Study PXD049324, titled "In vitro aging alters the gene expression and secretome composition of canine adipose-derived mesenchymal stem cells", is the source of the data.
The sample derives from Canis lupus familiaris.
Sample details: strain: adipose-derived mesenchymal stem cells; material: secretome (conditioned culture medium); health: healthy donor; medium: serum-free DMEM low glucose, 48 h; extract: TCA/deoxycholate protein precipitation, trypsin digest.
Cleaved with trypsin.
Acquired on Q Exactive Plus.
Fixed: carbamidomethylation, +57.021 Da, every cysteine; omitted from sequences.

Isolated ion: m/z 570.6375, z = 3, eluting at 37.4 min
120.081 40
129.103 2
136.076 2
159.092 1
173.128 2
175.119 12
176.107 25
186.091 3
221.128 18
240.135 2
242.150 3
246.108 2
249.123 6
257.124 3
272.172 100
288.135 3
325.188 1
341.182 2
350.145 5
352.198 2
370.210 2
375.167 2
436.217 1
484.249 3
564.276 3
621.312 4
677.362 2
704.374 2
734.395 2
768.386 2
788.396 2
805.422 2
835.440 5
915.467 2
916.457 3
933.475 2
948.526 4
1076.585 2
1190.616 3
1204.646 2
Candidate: FTGSIQQLTIHPDPR (confidence 0.99)
Chemical formula: C76H120N22O23; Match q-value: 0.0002; Observed mass: 1708.891 Da; Order not shown by the fragments: F1-T2, G3-I5, P12-D13
Ions assigned: imm. F (120.081), y1 (175.119), a2 (221.128), int IQ (242.150), int TGS (246.108), b2 (249.123), int QQ (257.124), y2 (272.172), b3-H2O (288.135), int HPD (350.145), int TIH (352.198), int IQQ (370.210), b4-H2O (375.167), y4 (484.249), y5 (621.312), y6 (734.395), y7 (835.440), y8 (948.526), y9 (1076.585), y10 (1204.646)